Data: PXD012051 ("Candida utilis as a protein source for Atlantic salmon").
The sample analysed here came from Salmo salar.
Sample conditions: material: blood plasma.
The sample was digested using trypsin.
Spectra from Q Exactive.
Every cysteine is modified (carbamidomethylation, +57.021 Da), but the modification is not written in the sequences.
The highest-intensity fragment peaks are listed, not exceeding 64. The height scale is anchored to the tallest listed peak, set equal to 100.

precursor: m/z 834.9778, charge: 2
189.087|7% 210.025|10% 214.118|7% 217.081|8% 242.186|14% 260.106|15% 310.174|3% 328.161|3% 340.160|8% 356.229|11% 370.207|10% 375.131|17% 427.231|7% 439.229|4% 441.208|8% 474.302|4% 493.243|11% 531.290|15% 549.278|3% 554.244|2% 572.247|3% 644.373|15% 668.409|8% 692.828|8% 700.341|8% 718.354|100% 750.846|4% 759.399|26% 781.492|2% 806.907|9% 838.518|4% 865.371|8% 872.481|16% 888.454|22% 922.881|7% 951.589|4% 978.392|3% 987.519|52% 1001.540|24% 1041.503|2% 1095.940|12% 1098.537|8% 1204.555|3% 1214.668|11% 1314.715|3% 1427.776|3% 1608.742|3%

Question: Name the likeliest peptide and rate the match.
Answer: IKNVNVIGIPQNTMK (prob. 99%)

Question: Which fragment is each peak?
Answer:
214.118 → internal-NV
242.186 → b2
328.161 → internal-NVN
340.160 → internal-PQN
356.229 → b3
427.231 → internal-NVNV
441.208 → internal-PQNT
493.243 → y4
572.247 → internal-PQNTM
668.409 → b6
700.341 → y6-18
718.354 → y6
781.492 → b7
838.518 → b8
888.454 → y8
951.589 → b9
1001.540 → y9
1214.668 → y11
1427.776 → y13

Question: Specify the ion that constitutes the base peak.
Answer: Identity of m/z 718.354: y6 - the last 6 residues (PQNTMK), charge 1+.

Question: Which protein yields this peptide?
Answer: Complement factor H (cfhl5, A0ABM3CBB4), residues 234 to 248.